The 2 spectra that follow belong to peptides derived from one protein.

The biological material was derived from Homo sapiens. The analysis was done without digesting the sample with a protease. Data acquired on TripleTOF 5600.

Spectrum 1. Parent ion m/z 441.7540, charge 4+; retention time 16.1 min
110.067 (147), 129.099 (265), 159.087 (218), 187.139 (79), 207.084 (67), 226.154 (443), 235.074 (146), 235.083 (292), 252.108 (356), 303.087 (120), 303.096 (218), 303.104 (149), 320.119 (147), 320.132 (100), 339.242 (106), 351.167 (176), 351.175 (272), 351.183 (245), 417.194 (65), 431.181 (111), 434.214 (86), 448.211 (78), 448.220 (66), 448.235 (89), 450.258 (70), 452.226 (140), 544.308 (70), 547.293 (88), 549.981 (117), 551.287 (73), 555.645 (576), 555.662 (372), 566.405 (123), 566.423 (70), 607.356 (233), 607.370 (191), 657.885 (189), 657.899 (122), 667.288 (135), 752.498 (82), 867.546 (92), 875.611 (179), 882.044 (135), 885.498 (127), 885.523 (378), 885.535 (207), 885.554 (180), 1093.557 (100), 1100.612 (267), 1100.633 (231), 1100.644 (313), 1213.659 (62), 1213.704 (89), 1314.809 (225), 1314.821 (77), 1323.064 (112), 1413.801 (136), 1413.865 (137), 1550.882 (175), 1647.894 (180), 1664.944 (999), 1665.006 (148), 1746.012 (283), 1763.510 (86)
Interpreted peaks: 320.119 (y2 +WD); 448.220 (y3 +K); 547.293 (y4 +V); 885.523 (y7 +PKI); 1100.612 (y9 +SQ); 1213.704 (y10 +L); 607.356 (y10^2); 657.885 (y11^2 +T); 1413.801 (y12 +V); 1550.882 (y13 +H); 1664.944 (y14 +N); 555.645 (y14^3); 351.175 (b3 +VNH); 450.258 (b4 +V); 551.287 (b5 +T); 544.308 (b14^3); 431.181 (y3-NH3); 1647.894 (y14-NH3); 339.242 (internal PKI); 351.183 (internal NHV); 452.226 (internal NHVT); 566.405 (internal PKIVK)
Suggested sequence: VNHVTLSQPKIVKWD, high

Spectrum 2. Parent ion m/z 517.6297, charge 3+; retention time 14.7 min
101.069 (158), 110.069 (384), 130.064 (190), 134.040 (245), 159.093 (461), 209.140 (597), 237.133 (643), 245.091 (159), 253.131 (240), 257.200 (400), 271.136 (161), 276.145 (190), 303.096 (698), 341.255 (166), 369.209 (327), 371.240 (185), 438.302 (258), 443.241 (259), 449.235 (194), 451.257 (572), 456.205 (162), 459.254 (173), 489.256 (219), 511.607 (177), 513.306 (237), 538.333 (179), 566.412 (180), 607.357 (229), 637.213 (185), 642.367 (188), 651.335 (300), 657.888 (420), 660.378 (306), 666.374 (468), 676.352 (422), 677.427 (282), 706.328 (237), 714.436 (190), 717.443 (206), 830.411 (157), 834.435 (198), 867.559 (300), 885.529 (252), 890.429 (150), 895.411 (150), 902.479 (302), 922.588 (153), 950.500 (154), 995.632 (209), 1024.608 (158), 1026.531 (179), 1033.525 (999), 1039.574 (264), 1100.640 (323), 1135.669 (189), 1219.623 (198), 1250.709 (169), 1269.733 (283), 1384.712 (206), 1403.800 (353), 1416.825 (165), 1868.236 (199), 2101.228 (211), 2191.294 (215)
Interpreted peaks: 134.040 (y1 +D); 660.378 (y5); 885.529 (y7 +PK); 1100.640 (y9 +SQ); 607.357 (y10^2 +L); 657.888 (y11^2 +T); 237.133 (b2 +HV); 451.257 (b4 +TL); 666.374 (b6 +SQ); 642.367 (y5-H2O); 209.140 (a2); 511.607 (prec-H2O^3); 341.255 (internal KIV); 566.412 (internal PKIVK); 101.069 (Q immonium); 110.069 (H immonium); 159.093 (W immonium)
Suggested sequence: HVTLSQPKIVKWD, high

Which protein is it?
Beta-2-microglobulin (B2M, P61769).

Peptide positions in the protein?
VNHVTLSQPKIVKWD (102-116), HVTLSQPKIVKWD (104-116).

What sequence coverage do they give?
They account for 15 of the protein's 119 residues (13%).